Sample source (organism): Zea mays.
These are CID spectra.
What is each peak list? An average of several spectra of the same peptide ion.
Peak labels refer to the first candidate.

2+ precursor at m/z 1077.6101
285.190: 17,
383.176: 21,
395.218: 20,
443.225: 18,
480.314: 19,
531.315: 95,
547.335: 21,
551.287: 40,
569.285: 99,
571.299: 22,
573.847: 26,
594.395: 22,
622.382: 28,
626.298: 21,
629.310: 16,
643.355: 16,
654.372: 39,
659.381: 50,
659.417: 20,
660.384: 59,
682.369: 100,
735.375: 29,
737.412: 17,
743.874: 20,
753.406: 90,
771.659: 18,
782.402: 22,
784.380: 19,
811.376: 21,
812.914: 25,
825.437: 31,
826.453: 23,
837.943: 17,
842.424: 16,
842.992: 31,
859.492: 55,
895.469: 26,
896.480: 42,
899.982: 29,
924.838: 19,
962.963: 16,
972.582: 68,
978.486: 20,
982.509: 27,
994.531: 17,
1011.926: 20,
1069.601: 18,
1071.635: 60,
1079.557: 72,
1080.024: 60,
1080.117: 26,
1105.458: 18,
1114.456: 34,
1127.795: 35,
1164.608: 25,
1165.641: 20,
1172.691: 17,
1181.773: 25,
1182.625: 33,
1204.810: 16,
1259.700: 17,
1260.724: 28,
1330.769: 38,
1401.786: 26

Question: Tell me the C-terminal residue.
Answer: R, that is, arginine.

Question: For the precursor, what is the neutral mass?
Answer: Neutral mass = 2 × (m/z − 1.00728) = 2153.206 Da.

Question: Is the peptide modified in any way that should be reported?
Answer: No.

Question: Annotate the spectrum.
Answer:
- int(PVVLA), 480.314
- y5, 531.315
- b6-H2O, 551.287
- b6, 569.285
- a7, 654.372
- y6, 659.381
- b7, 682.369
- b8, 753.406
- y17++, 842.992
- y8, 859.492
- b10, 895.469
- y9, 972.582
- b11, 982.509
- y10, 1071.635
- b13-H2O, 1164.608
- y11, 1172.691
- b13, 1182.625
- y12, 1259.700
- y13, 1330.769
- y14, 1401.786

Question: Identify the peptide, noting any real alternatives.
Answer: ASDPVVLAAASTVISLQGIVSR, 99%

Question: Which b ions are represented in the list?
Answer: b6, b7, b8, b10, b11 and b13.